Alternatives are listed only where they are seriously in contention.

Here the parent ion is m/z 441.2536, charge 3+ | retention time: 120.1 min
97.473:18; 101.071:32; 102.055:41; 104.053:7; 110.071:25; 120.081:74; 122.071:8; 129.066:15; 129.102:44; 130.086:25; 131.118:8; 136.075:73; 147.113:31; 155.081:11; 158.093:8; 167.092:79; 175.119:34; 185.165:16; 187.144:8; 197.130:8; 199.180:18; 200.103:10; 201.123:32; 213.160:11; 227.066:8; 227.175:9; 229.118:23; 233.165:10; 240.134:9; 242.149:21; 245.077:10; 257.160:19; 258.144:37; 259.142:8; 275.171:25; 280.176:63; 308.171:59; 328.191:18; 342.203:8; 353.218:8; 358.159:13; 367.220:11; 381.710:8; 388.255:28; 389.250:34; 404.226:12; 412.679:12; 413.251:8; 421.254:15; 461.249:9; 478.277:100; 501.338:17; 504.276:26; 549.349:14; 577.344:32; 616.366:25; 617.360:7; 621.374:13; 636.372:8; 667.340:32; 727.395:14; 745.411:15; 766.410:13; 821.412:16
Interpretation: [Carbamidomethyl]-HLLGVEDLLQK [tentative]; or H[Carbamidomethyl]LLGVEDLLQK [doubtful]
The fragments leave the site open.
Ion assignments, taking the likeliest candidate:
97.473:18 <n/a>; 101.071:32 <immonium Q>; 102.055:41 <immonium E>; 104.053:7 <n/a>; 110.071:25 <immonium H>; 120.081:74 <n/a>; 122.071:8 <n/a>; 129.066:15 <n/a>; 129.102:44 <y1-H2O>; 130.086:25 <y1-NH3>; 131.118:8 <n/a>; 136.075:73 <n/a>; 147.113:31 <y1>; 155.081:11 <n/a>; 158.093:8 <n/a>; 167.092:79 <a1>; 175.119:34 <n/a>; 185.165:16 <n/a>; 187.144:8 <n/a>; 197.130:8 <n/a>; 199.180:18 <LL-CO internal>; 200.103:10 <n/a>; 201.123:32 <VE-CO internal>; 213.160:11 <n/a>; 227.066:8 <ED-H2O internal>; 227.175:9 <LL internal>; 229.118:23 <VE internal>; 233.165:10 <n/a>; 240.134:9 <n/a>; 242.149:21 <LQ internal>; 245.077:10 <ED internal>; 257.160:19 <y2-H2O>; 258.144:37 <y2-NH3>; 259.142:8 <n/a>; 275.171:25 <y2>; 280.176:63 <a2>; 308.171:59 <b2>; 328.191:18 <n/a>; 342.203:8 <DLL internal>; 353.218:8 <n/a>; 358.159:13 <EDL internal>; 367.220:11 <n/a>; 381.710:8 <n/a>; 388.255:28 <y3>; 389.250:34 <n/a>; 404.226:12 <n/a>; 412.679:12 <n/a>; 413.251:8 <n/a>; 421.254:15 <b3>; 461.249:9 <n/a>; 478.277:100 <b4>; 501.338:17 <y4>; 504.276:26 <n/a>; 549.349:14 <a5>; 577.344:32 <b5>; 616.366:25 <y5>; 617.360:7 <n/a>; 621.374:13 <n/a>; 636.372:8 <n/a>; 667.340:32 <n/a>; 727.395:14 <y6-H2O>; 745.411:15 <y6>; 766.410:13 <n/a>; 821.412:16 <b7>

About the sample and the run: The sample was sourced from Mus musculus. Recorded for this sample: genotype: wild type. Digestion of the proteins employed trypsin. Acquisition details: instrument Q Exactive Plus, fragmentation HCD.